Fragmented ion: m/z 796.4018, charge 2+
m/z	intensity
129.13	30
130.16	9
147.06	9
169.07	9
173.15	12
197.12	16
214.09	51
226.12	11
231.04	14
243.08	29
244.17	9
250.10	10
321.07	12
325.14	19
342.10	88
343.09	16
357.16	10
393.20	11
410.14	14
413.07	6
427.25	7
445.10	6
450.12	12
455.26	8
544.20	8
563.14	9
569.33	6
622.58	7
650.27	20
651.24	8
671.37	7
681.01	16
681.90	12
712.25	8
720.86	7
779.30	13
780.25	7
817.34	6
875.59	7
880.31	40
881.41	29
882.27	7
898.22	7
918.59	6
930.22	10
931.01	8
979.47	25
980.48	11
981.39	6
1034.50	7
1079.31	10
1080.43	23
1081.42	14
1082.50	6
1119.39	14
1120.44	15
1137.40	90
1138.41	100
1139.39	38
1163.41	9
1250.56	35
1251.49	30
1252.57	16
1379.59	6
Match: VNQIGTVTESLEACK
Confidence in the match: 0.99
Formula: C66H114N18O25S | Mass error: -2.1 ppm | Cleavages seen: 13 of 14 | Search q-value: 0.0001 | Order taken from the database: V1-N2
Peak labels: y1-H2O+ at 129.13 | y1+ at 147.06 | b2-NH3+ at 197.12 | b2+ at 214.09 | y2+ at 250.10 | y3+ at 321.07 | b3-NH3+ at 325.14 | b3+ at 342.10 | a4+ at 427.25 | y4+ at 450.12 | b4+ at 455.26 | y5+ at 563.14 | y11++ at 569.33 | y6+ at 650.27 | y6+ isotope at 651.24 | b7+ at 712.25 | y7+ at 779.30 | y7+ isotope at 780.25 | y8+ at 880.31 | y8+ isotope at 881.41 | y9+ at 979.47 | y9+ isotope at 980.48 | y10+ at 1080.43 | y10+ isotope at 1081.42 | y11-H2O+ at 1119.39 | y11-NH3+ at 1120.44 | y11+ at 1137.40 | y12+ at 1250.56 | y12+ isotope at 1251.49

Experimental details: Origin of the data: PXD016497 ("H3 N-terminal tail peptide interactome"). The sample derives from Xenopus laevis. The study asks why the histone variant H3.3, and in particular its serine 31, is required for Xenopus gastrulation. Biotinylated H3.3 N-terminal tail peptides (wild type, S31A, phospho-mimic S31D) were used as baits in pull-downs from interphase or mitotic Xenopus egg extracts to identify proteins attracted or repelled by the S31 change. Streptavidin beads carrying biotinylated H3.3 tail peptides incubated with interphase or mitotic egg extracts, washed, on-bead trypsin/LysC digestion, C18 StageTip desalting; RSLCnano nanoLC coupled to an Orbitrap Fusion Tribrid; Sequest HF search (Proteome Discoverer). Conditions of this sample: material: egg extract; extract: biotinylated H3.3 N-terminal tail peptide pull-down, streptavidin beads. Digest: trypsin. Fragmentation was done with HCD. Fragments were measured at unit resolution, so match them within 0.5 m/z.